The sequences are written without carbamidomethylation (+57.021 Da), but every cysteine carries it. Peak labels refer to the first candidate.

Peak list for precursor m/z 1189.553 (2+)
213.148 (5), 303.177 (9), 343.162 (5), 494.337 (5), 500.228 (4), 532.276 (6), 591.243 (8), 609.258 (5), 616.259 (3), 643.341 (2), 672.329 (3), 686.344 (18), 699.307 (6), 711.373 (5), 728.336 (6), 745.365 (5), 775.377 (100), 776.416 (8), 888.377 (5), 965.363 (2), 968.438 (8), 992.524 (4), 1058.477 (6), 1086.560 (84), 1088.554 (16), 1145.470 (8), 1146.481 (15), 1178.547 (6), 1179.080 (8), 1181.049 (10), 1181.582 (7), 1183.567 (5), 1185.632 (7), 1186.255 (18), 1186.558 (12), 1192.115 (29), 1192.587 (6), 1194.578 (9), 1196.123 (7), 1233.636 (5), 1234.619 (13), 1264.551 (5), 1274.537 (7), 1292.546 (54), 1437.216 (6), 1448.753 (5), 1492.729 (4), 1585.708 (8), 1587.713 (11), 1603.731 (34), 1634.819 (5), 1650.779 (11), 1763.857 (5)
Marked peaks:
303.18 → y2+
500.23 → b5+
728.34 → b7+
775.38 → y6+
888.38 → b8+
968.44 → y16++
1086.56 → y9+
1145.47 → b10+
1181.05 → p-NH3++
1233.64 → y10+
1264.55 → a11+
1274.54 → b11-H2O+
1292.55 → b11+
1585.71 → b14-H2O+
1603.73 → b14+
1650.78 → y13+
1763.86 → y14+
Suggested sequence: DVIDGDLCEQFPTLPM(ox)DLQR
Posterior probability: 90%
Next best: none in contention
Mods: oxidation on M16; Intensity explained: 56%; Cleavages seen: 9 of 19; Neutral mass: 2377.091 Da

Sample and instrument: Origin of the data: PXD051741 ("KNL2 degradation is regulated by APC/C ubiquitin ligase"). Sample source (organism): Arabidopsis thaliana. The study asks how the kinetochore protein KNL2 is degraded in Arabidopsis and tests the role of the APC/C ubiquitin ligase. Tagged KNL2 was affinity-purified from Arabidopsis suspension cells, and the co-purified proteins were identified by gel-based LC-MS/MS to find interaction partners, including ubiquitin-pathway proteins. The enzyme used for digestion was trypsin. Spectra from maXis.